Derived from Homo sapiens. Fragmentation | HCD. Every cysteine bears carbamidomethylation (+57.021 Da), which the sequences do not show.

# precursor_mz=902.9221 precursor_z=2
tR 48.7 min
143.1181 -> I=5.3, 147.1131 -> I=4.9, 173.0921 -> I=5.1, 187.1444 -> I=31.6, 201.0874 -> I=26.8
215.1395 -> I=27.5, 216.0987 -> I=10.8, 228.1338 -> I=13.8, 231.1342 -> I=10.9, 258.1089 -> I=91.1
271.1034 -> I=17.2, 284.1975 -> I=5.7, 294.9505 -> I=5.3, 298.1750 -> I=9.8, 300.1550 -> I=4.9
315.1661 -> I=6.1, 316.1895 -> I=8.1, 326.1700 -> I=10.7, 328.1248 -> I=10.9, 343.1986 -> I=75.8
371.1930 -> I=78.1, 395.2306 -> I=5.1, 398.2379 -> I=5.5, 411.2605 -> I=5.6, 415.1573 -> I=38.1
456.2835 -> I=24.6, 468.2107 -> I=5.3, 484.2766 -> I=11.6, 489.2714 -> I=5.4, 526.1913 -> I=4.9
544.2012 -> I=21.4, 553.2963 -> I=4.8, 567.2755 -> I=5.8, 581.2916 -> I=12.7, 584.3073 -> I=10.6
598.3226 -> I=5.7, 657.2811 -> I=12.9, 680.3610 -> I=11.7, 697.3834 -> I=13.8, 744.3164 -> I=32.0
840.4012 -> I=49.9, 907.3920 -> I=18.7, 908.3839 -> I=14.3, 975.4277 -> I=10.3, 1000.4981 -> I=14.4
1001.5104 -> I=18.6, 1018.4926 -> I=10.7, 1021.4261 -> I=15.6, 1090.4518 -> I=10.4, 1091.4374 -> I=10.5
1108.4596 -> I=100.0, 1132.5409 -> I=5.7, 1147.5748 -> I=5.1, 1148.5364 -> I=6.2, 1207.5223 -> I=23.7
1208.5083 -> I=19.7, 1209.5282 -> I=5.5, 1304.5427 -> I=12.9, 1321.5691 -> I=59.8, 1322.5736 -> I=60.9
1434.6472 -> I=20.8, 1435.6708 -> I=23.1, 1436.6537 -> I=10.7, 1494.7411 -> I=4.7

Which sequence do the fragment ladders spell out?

Precursor m/z 902.9221, charge 2+, neutral mass 1803.830 Da.

Series: y; read from: C-terminus; start: water plus a proton (19.018):
y2 271.1034: +252.0856 = a gap (could be D + H, in either order)
y3 328.1248: +57.0214 = G
y4 415.1573: +87.0325 = S
y5 544.2012: +129.0439 = E
y6 657.2811: +113.0799 = L/I
y7 744.3164: +87.0353 = S
y8 907.3920: +163.0756 = Y
y9 1021.4261: +114.0341 = N
y10 1108.4596: +87.0335 = S
y11 1207.5223: +99.0627 = V
y12 1321.5691: +114.0468 = N
y13 1434.6472: +113.0781 = L/I
Subtract the last y ion from the whole peptide (MH+): 370.19 = residues not identified by this step

For the b series, read from the N-terminus and start from a proton (1.007):
b2 201.0874: +200.0801 = a gap (could be A + E, in either order)
b3 258.1089: +57.0215 = G
b4 371.1930: +113.0841 = L/I
b5 484.2766: +113.0836 = L/I
b6 598.3226: +114.0460 = N
b7 697.3834: +99.0608 = V

From these steps alone: [200.0801]GLLNVSNYSLESG[252.0856]. Mass does not tell L from I, so L stands for either.

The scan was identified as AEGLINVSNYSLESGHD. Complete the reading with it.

AE accounts for the 200.0801 gap (calc. 200.080).
HD accounts for the 252.0856 gap (calc. 252.086).
Calculated mass 1803.828 Da; observed 1803.830 Da.

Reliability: 0.99
Fragment matches:
173.0921	a2
201.0874	b2
228.1338	int(IN)
258.1089	b3
271.1034	y2
284.1975	int(GLI)
300.1550	int(EGL)
328.1248	y3
343.1986	a4
371.1930	b4
398.2379	int(GLIN)
415.1573	y4
456.2835	a5
484.2766	b5
526.1913	y5-H2O
544.2012	y5
581.2916	b6-NH3
598.3226	b6
657.2811	y6
680.3610	b7-NH3
697.3834	b7
744.3164	y7
907.3920	y8
1021.4261	y9
1090.4518	y10-H2O
1091.4374	y10-NH3
1108.4596	y10
1207.5223	y11
1304.5427	y12-NH3
1321.5691	y12
1322.5736	y12 iso1
1434.6472	y13